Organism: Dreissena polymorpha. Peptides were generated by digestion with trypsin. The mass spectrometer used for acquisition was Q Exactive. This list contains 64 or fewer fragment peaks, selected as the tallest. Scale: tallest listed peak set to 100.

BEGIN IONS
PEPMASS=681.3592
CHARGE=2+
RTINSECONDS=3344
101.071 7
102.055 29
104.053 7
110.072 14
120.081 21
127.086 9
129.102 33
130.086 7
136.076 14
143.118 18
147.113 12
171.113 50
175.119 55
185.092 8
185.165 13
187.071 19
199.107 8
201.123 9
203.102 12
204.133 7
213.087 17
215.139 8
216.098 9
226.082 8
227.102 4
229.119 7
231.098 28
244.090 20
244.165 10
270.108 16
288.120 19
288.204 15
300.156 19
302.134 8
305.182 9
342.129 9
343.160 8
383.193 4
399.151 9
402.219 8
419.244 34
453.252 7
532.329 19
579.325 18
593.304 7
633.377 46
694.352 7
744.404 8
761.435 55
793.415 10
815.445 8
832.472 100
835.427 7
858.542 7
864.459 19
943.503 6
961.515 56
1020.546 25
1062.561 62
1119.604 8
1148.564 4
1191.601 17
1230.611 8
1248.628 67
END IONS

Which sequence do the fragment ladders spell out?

The precursor ion (m/z 681.3592, charge 2+) has a neutral mass of 1360.704 Da.

y ladder as read from the C-terminus, with water plus a proton (19.018) as the base:
y1 175.119: +156.101 = R
y2 288.204: +113.085 = L/I
y3 419.244: +131.040 = M
y4 532.329: +113.085 = L/I
y5 633.377: +101.048 = T
y6 761.435: +128.058 = Q
y7 832.472: +71.037 = A
y8 961.515: +129.043 = E
y9 1062.561: +101.046 = T
y10 1191.601: +129.040 = E
y11 1248.628: +57.027 = G
Last y -> MH+ (whole peptide): 113.08 = L/I

Take a proton (1.007) as the start and read the b series from the N-terminus:
b2 171.113: +170.106 = possibly A + V, or G + L/I
b3 300.156: +129.043 = E

Matched to IGETEAQTIMLR, 1360.702 Da calc. The mass differences alone cannot distinguish L from I.

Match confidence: secure
Matched peaks: 175.119 is y1, 288.204 is y2, 419.244 is y3, 532.329 is y4, 633.377 is y5, 761.435 is y6, 832.472 is y7, 961.515 is y8, 1062.561 is y9, 1191.601 is y10, 1248.628 is y11, 171.113 is b2, 300.156 is b3, 402.219 is y3-NH3, 744.404 is y6-NH3, 815.445 is y7-NH3, 943.503 is y8-H2O, 1230.611 is y11-H2O, 383.193 is b4-H2O, 143.118 is a2, 187.071 is internal GE, 203.102 is internal ET-CO, 213.087 is internal ET-H2O, 215.139 is internal TI, 231.098 is internal ET, 270.108 is internal GET-H2O, 288.120 is internal GET, 302.134 is internal TEA, 101.071 is immonium Q, 102.055 is immonium E, 104.053 is immonium M